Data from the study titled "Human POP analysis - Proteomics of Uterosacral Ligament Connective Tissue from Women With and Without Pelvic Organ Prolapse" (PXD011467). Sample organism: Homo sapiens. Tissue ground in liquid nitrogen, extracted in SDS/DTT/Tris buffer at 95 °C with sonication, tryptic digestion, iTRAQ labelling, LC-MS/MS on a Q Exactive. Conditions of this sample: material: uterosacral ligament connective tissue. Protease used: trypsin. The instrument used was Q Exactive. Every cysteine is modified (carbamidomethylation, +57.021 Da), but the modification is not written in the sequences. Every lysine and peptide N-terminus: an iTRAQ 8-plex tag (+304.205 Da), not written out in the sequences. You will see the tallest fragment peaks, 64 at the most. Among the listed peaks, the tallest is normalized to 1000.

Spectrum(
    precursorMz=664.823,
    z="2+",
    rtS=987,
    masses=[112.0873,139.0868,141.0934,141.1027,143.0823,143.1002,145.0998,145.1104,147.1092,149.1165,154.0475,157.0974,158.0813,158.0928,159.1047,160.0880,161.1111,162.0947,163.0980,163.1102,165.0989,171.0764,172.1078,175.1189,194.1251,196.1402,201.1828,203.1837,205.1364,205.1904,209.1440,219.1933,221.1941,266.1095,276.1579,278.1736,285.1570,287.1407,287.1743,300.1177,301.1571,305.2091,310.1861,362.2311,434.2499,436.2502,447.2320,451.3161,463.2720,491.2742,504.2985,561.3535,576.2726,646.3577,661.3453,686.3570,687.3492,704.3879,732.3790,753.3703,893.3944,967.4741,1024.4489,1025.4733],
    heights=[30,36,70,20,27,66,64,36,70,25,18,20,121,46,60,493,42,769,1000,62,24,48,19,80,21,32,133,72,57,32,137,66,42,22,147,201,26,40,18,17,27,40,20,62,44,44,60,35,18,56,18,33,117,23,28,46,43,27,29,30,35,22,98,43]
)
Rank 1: MTTDEGTGGR
Confidence: 90%
Competing matches: -
Modifications: only the fixed ones
Theoretical neutral mass: 1327.6345 Da
Explained intensity: 8%
Backbone bonds with an ion: 4 of 9
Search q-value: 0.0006
From protein: Procollagen C-endopeptidase enhancer 1 (PCOLCE, Q15113)
Protein's organism: Homo sapiens
Observed mass: 1327.631 Da
Residues the ladder does not order: T2-D4, G6-G9
Annotated peaks: {"112.0873": "immonium R-NH3", "158.0928": "y1-NH3", "175.1189": "y1", "436.2502": "b1", "447.2320": "y5", "576.2726": "y6", "753.3703": "b4", "893.3944": "y9"}